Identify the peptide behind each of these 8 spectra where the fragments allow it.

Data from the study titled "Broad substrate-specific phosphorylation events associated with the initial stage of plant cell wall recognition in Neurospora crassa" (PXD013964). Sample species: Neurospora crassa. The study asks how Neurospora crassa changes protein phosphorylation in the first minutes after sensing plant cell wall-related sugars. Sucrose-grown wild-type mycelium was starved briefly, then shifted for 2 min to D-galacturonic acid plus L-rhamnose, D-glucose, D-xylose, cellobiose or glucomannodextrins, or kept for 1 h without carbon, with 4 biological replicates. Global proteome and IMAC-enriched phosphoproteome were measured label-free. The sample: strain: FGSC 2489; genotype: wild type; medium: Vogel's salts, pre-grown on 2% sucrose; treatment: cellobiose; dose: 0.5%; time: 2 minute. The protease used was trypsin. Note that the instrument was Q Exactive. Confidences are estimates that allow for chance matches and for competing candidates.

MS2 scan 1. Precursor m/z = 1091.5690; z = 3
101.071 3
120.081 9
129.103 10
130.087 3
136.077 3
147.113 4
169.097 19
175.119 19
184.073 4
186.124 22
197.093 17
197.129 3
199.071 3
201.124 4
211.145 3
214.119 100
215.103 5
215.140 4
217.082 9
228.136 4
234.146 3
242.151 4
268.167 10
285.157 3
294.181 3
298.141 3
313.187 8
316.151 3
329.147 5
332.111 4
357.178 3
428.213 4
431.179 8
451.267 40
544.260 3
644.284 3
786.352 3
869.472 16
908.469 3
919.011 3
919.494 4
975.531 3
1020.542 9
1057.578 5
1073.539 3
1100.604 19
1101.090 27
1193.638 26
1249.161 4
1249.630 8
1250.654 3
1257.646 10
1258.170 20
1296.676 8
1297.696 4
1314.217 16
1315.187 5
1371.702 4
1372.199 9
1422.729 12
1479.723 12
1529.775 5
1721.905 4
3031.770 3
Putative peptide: VNVDTDLQWSYLVGIRDYILNNIDYLR as its M+2 isotope - toss-up; VNVDTDLQ(+0.98)WSYLVGIRDYILNNIDYLR as its M+1 isotope - toss-up
Either deamidation, or the instrument picked a heavier isotope.
Peak labels for the leading candidate: 175.119 is y1+; 451.267 is y3+; 1020.542 is y8+; 1296.676 is y10+; 869.472 is y14++; 919.011 is y15++; 975.531 is y16++; 1100.604 is y18++; 1193.638 is y19++; 1257.646 is y20++; 1314.217 is y21++; 1371.702 is y22++; 214.119 is b2+; 313.187 is b3+; 428.213 is b4+; 644.284 is b6+; 1249.161 is y20-NH3++; 197.093 is b2-NH3+; 186.124 is a2+; 199.071 is int(DT-H2O); 215.103 is int(VD); 217.082 is int(DT); 228.136 is int(LN); 242.151 is int(LQ); 298.141 is int(VDT-H2O); 316.151 is int(VDT); 329.147 is int(NVD); 332.111 is int(DTD); 357.178 is int(DLQ); 431.179 is int(VDTD); 101.071 is Imm-Q; 136.077 is Imm-Y; 1372.199 is y22++ iso1

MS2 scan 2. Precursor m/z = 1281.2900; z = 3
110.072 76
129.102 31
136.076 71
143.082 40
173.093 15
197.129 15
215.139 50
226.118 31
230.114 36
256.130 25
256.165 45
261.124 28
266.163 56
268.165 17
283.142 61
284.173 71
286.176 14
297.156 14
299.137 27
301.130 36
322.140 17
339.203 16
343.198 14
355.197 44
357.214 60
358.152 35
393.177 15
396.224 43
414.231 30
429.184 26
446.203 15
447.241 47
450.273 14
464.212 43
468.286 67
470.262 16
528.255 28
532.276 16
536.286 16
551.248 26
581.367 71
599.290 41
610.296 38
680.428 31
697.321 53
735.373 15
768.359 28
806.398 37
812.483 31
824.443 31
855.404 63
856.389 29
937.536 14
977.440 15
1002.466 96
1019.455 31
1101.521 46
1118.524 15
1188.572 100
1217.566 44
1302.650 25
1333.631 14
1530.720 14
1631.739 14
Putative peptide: AAITGYSAAVGYHAPTYSAAITATDNLSVFSASYYHK as its M+2 isotope - near certain
Monoisotopic mass: 3838.8479 Da
Peak labels: 284.173 is y2+; 447.241 is y3+; 610.296 is y4+; 697.321 is y5+; 768.359 is y6+; 855.404 is y7+; 1002.466 is y8+; 1101.521 is y9+; 1188.572 is y10+; 1530.720 is y13+; 1631.739 is y14+; 143.082 is b2+; 256.165 is b3+; 357.214 is b4+; 414.231 is b5+; 735.373 is b8+; 806.398 is b9+; 1333.631 is b14+; 129.102 is y1-H2O+; 266.163 is y2-H2O+; 339.203 is b4-H2O+; 396.224 is b5-H2O+; 173.093 is int(TA); 197.129 is int(IT-H2O); 215.139 is int(IT); 230.114 is int(SAA); 268.165 is int(AIT-H2O); 286.176 is int(AIT); 301.130 is int(YH); 322.140 is int(TGY); 343.198 is int(AITG); 358.152 is int(GYH); 393.177 is int(YSAA); 429.184 is int(GYHA); 110.072 is Imm-H; 136.076 is Imm-Y

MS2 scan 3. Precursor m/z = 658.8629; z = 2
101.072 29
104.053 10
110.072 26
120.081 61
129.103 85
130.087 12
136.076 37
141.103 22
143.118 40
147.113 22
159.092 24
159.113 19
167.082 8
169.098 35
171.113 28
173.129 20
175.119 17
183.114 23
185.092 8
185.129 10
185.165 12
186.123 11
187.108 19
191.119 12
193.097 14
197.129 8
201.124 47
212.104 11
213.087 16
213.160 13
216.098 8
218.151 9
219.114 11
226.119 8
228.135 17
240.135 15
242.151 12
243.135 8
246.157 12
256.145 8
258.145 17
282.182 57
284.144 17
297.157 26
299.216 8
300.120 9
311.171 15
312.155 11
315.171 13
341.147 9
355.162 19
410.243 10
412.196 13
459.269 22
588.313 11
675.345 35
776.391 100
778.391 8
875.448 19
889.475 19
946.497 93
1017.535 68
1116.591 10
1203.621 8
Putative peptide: ISVAGITSENVGR(+14.02) - toss-up; ISVAGITSE(+14.02)NVGR - long shot
Localization is not certain.
Peak labels for the leading candidate: 246.157 is y2+; 459.269 is y4+; 588.313 is y5+; 675.345 is y6+; 776.391 is y7+; 889.475 is y8+; 946.497 is y9+; 1017.535 is y10+; 201.124 is b2+; 183.114 is b2-H2O+; 282.182 is b3-H2O+; 410.243 is b5-H2O+; 173.129 is a2+; 228.135 is int(VAG); 240.135 is int(SVA-H2O); 242.151 is int(AGI); 258.145 is int(SVA)

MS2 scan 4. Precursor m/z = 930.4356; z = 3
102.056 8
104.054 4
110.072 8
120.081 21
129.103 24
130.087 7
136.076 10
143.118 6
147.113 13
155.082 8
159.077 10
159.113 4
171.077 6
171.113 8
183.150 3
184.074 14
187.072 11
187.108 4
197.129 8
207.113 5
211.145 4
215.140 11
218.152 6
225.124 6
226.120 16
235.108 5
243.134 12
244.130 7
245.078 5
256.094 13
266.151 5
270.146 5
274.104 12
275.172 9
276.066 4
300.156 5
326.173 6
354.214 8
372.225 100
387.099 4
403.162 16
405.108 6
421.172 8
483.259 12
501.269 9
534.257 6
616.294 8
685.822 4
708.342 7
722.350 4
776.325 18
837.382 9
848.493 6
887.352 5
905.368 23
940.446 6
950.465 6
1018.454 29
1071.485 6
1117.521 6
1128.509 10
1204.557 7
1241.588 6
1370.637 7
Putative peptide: DASFIDKYMGLELTSVLEC(+57.02)DEPGAK as its M+1 isotope - near certain
Monoisotopic mass: 2787.2983 Da
Peak labels: 147.113 is y1+; 218.152 is y2+; 275.172 is y3+; 372.225 is y4+; 501.269 is y5+; 616.294 is y6+; 776.325 is y7+; 905.368 is y8+; 1018.454 is y9+; 1117.521 is y10+; 1204.557 is y11+; 187.072 is b2+; 274.104 is b3+; 421.172 is b4+; 534.257 is b5+; 940.446 is b8+; 1071.485 is b9+; 1128.509 is b10+; 1241.588 is b11+; 1370.637 is b12+; 685.822 is b12++; 129.103 is y1-H2O+; 130.087 is y1-NH3+; 354.214 is y4-H2O+; 483.259 is y5-H2O+; 887.352 is y8-H2O+; 256.094 is b3-H2O+; 403.162 is b4-H2O+; 159.077 is a2+; 143.118 is int(GL-CO); 155.082 is int(PG); 159.113 is int(SV-CO); 171.113 is int(GL); 187.108 is int(SV); 197.129 is int(LT-H2O); 207.113 is int(SF-CO); 215.140 is int(LT); 225.124 is int(LE-H2O); 226.120 is int(PGA); 235.108 is int(SF); 243.134 is int(LE); 244.130 is int(DK); 245.078 is int(DE); 276.066 is int(C(+57.02)D); 300.156 is int(GLE); 387.099 is int(EC(+57.02)D-H2O); 405.108 is int(EC(+57.02)D); 102.056 is Imm-E; 104.054 is Imm-M; 120.081 is Imm-F; 136.076 is Imm-Y

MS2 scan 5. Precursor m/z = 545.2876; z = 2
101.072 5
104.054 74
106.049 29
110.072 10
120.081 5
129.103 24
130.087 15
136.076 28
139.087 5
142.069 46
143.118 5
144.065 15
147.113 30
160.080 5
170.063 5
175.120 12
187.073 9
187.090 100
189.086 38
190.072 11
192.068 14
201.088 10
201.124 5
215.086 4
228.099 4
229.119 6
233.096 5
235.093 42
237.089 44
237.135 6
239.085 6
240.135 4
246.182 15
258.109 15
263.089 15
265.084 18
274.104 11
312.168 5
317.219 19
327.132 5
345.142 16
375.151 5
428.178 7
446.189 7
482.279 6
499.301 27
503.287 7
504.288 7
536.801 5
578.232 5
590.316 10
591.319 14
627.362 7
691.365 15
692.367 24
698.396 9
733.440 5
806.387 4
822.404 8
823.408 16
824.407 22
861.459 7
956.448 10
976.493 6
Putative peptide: none found

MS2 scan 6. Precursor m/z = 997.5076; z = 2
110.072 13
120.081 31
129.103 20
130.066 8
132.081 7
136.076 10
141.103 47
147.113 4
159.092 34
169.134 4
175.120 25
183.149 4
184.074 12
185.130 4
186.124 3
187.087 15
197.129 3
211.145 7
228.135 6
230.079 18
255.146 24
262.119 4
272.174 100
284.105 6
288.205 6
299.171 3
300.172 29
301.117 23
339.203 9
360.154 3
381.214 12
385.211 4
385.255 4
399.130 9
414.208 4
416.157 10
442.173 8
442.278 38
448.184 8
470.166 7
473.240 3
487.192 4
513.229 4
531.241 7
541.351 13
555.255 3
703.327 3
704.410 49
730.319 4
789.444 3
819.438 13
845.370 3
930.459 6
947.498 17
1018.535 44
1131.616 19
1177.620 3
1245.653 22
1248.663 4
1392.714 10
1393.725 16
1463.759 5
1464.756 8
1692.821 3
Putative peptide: LWNDAFNLAQDYVGIPR as its M+2 isotope - near certain
Monoisotopic mass: 1990.9901 Da
Peak labels: 175.120 is y1+; 272.174 is y2+; 385.255 is y3+; 442.278 is y4+; 541.351 is y5+; 704.410 is y6+; 819.438 is y7+; 947.498 is y8+; 1018.535 is y9+; 1131.616 is y10+; 1245.653 is y11+; 1392.714 is y12+; 1463.759 is y13+; 1692.821 is y15+; 300.172 is b2+; 414.208 is b3+; 255.146 is y2-NH3+; 930.459 is y8-NH3+; 730.319 is b6-NH3+; 183.149 is int(IP-CO); 185.130 is int(LA); 211.145 is int(IP); 228.135 is int(NL); 230.079 is int(ND); 262.119 is int(FN); 299.171 is int(NLA); 301.117 is int(NDA); 416.157 is int(WND); 448.184 is int(NDAF); 487.192 is int(WNDA); 120.081 is Imm-F; 136.076 is Imm-Y; 159.092 is Imm-W; 1393.725 is y12+ iso1; 1464.756 is y13+ iso1

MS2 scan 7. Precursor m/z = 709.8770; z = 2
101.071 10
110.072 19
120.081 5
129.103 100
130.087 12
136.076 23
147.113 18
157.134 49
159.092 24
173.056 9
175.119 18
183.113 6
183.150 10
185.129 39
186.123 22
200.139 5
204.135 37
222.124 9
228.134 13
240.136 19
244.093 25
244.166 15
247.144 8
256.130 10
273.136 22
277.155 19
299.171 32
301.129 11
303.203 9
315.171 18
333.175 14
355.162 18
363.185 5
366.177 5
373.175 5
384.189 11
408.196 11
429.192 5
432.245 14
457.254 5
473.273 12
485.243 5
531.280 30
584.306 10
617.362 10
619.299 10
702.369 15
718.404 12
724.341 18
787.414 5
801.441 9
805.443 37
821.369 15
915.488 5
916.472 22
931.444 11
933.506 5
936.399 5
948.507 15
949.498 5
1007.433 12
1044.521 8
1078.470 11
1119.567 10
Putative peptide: ALNWQSTGKVEGK as its M+1 isotope - near certain
Monoisotopic mass: 1416.7361 Da
Peak labels: 147.113 is y1+; 204.135 is y2+; 333.175 is y3+; 432.245 is y4+; 617.362 is y6+; 718.404 is y7+; 805.443 is y8+; 933.506 is y9+; 1119.567 is y10+; 185.129 is b2+; 299.171 is b3+; 485.243 is b4+; 129.103 is y1-H2O+; 130.087 is y1-NH3+; 186.123 is y2-H2O+; 315.171 is y3-H2O+; 915.488 is y9-H2O+; 916.472 is y9-NH3+; 157.134 is a2+; 457.254 is a4+; 101.071 is Imm-Q; 159.092 is Imm-W

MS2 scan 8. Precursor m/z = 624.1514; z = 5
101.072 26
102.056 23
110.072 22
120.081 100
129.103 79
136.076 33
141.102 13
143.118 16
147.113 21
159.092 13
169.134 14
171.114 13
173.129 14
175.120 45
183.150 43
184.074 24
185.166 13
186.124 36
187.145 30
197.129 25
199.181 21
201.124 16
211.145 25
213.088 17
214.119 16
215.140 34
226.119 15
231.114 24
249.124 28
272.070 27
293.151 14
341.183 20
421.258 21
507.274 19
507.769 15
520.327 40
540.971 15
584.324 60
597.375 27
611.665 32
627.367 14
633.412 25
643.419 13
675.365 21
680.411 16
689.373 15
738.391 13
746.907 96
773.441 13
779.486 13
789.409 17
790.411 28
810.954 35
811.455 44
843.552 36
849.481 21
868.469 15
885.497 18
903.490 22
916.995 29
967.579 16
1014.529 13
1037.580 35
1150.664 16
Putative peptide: EFVLRPLAELIPDKPLDHTRPWTLTR as its M+3 isotope - very likely
Monoisotopic mass: 3112.7186 Da
Peak labels: 175.120 is y1+; 584.324 is y9++; 746.907 is y12++; 810.954 is y13++; 540.971 is y13+++; 868.469 is y14++; 916.995 is y15++; 611.665 is y15+++; 186.124 is y3-H2O++; 689.373 is y11-H2O++; 738.391 is y12-NH3++; 627.367 is b5-H2O+; 1037.580 is b9-H2O+; 1150.664 is b10-H2O+; 102.056 is a1+; 249.124 is a2+; 183.150 is int(PL-CO); 187.145 is int(TL-CO); 197.129 is int(TL-H2O); 211.145 is int(PL); 213.088 is int(PD); 215.140 is int(TL); 341.183 is int(PDK); 110.072 is Imm-H; 120.081 is Imm-F; 159.092 is Imm-W; 811.455 is y13++ iso1